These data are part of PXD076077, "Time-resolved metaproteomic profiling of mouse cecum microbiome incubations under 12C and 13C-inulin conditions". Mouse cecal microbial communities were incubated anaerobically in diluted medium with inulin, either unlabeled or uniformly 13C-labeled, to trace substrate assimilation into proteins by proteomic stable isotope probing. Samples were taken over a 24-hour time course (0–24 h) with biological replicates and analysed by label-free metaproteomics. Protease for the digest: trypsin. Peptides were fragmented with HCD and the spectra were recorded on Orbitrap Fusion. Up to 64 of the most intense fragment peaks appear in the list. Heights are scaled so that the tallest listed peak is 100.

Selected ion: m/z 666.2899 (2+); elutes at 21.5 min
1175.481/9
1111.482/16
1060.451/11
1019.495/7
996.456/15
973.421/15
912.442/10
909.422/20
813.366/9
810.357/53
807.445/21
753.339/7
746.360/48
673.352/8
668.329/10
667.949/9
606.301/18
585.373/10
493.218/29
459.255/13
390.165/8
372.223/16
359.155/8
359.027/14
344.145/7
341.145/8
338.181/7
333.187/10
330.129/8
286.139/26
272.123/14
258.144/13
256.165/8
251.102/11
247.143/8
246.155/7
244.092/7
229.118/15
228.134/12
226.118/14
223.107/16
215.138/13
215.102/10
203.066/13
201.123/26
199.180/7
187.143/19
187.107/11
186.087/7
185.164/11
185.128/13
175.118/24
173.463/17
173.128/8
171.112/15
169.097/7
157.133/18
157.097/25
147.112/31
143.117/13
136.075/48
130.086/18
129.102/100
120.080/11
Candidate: GVDSYGM[Oxidation]IC[Carbamidomethyl]SAR
Certainty: almost certain
Next best: nothing close
Modified residues: oxidation on M7 and carbamidomethylation on C9
Molecular formula: C53H86N16O20S2
Calculated monoisotopic mass: 1330.5646 Da
Precursor error: +0.5 ppm
Bond coverage: 10 of 11
Order taken from the database: G1-V2
Matched peaks: 129.102: a2, 136.075: imm Y, 157.097: b2, 175.118: y1, 246.155: y2, 272.123: b3, 333.187: y3, 341.145: b4-H2O, 359.155: b4, 493.218: y4, 606.301: y5, 746.360: y7-CH4SO, 753.339: y6, 810.357: y7, 909.422: y8-CH4SO, 973.421: y8, 996.456: y9-CH4SO, 1060.451: y9, 1111.482: y10-CH4SO, 1175.481: y10